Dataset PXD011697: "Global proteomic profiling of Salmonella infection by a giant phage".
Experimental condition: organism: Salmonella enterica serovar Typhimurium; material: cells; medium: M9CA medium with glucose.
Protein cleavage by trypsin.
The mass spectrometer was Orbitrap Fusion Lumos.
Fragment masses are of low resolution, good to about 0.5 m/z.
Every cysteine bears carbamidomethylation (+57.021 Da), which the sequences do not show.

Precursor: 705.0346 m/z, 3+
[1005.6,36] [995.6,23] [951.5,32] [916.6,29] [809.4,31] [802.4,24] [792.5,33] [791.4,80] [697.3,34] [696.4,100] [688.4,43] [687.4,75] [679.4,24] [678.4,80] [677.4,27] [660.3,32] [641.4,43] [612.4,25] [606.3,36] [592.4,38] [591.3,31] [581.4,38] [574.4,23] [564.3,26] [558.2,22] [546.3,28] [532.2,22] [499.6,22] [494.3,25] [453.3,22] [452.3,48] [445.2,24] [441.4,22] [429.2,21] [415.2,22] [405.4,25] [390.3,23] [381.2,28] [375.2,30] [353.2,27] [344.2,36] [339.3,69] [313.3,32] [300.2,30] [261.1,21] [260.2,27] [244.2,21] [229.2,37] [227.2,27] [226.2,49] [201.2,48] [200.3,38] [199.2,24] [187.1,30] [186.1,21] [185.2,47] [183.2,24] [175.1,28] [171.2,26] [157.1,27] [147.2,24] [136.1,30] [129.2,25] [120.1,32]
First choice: [Delta:H(2)C(2)]-AQLLEDLADLDVLSTDDLK
How sure: likely, 80%
Peak identities:
147.2 → y1
260.2 → y2
375.2 → y3
591.3 → y5
678.4 → y6
791.4 → y7
1005.6 → y9
226.2 → b2
339.3 → b3
452.3 → b4
581.4 → b5
696.4 → b6
809.4 → b7
405.4 → b7²⁺
995.6 → b9
612.4 → b11²⁺
129.2 → y1-H2O
494.3 → y9-H2O²⁺
564.3 → b5-NH3
697.3 → b6 iso1
792.5 → y7 iso1